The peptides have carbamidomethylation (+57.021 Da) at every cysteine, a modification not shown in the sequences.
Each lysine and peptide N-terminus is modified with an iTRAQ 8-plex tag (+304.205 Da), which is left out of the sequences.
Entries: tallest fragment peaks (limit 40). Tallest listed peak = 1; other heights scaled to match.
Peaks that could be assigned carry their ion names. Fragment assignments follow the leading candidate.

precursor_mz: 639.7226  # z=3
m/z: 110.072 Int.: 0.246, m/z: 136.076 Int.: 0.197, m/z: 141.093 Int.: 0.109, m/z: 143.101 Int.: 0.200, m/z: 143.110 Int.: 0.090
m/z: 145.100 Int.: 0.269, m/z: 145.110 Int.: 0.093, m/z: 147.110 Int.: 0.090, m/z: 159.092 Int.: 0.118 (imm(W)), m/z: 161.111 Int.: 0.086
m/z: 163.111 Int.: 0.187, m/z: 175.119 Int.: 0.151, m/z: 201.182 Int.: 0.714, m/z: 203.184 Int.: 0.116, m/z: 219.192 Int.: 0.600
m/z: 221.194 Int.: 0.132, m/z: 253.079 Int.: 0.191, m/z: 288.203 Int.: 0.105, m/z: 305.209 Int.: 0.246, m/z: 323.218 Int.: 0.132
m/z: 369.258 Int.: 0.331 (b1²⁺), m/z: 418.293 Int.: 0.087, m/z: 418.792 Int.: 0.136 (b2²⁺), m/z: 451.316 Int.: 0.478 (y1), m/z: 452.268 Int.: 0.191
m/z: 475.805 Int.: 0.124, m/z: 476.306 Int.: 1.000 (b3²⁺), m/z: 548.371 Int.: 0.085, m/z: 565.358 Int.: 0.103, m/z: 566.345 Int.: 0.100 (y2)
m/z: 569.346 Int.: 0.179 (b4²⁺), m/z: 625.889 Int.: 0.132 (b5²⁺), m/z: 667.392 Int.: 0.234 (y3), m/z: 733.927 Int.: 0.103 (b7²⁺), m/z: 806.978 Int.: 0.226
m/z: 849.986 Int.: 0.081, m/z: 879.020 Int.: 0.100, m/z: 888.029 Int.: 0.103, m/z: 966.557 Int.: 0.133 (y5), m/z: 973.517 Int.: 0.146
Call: KVDWLTDK
Reliability: 99%
Elemental formula: C67[13C]21H145N20[15N]3O23
Theoretical neutral mass: 1916.1499 Da
Error: -2.1 ppm
Matched intensity: 36%
Bonds covered: 7 of 7
Order taken from the database: none

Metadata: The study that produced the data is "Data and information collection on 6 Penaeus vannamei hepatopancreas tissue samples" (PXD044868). The biological source of the sample is Penaeus vannamei. Sample conditions: material: hepatopancreas; treatment: white spot syndrome virus infection; time: 12 h post infection. Proteins were proteolysed with trypsin. MS/MS acquired on Q Exactive HF.